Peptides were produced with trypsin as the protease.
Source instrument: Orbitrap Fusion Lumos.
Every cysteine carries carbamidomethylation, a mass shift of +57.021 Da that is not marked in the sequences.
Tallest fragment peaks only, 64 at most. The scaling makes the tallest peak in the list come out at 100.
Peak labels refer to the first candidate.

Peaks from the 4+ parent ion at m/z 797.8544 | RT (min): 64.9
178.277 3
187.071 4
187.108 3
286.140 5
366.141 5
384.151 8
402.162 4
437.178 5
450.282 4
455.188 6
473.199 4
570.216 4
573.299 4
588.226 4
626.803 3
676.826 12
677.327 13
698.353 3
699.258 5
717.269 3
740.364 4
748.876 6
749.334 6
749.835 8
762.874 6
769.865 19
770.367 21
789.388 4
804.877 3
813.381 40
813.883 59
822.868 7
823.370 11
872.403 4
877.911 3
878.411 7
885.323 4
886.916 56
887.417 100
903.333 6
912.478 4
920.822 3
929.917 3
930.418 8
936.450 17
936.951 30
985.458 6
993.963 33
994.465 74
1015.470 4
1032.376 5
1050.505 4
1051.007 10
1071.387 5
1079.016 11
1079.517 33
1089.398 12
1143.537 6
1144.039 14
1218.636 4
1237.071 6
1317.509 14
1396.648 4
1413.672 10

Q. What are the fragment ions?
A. y_3 +FRK 450.28 | y_10 2+ 676.83 | y_11 2+ +W 769.87 | y_12 2+ +S 813.38 | y_13 2+ +F 886.92 | y_14 2+ +V 936.45 | y_15 2+ +D 993.96 | y_16 2+ +L 1050.51 | y_17 2+ +G 1079.02 | y_18 2+ +E 1143.54 | b_2 +EG 187.07 | b_4 +NT 402.16 | b_5 +A 473.20 | b_6 +N(deam) 588.23 | b_7 +E 717.27 | b_9 +GE 903.33 | b_10 +E 1032.38 | b_11 +G 1089.40 | b_13 +LD 1317.51 | y_13-H2O 2+ 877.91 | y_15-NH3 2+ 985.46 | b_4-H2O 384.15 | b_5-H2O 455.19 | b_6-H2O 570.22 | b_7-H2O 699.26 | b_9-H2O 885.32 | b_11-H2O 1071.39 | int. GLD 286.14 | y_10 2+ M+1 677.33 | y_11 2+ M+1 770.37 | y_12 2+ M+1 813.88 | y_13 2+ M+1 887.42 | y_14 2+ M+1 936.95 | y_15 2+ M+1 994.47 | y_18 2+ M+1 1144.04

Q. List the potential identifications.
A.
* EGNTAN(deam)EGEEGLDVFSWTEEEEREFRK | 0.98

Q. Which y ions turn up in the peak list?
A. y3, y10, y11, y12, y13, y14, y15, y16, y17 and y18.

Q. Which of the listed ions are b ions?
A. b2, b4, b5, b6, b7, b9, b10, b11 and b13.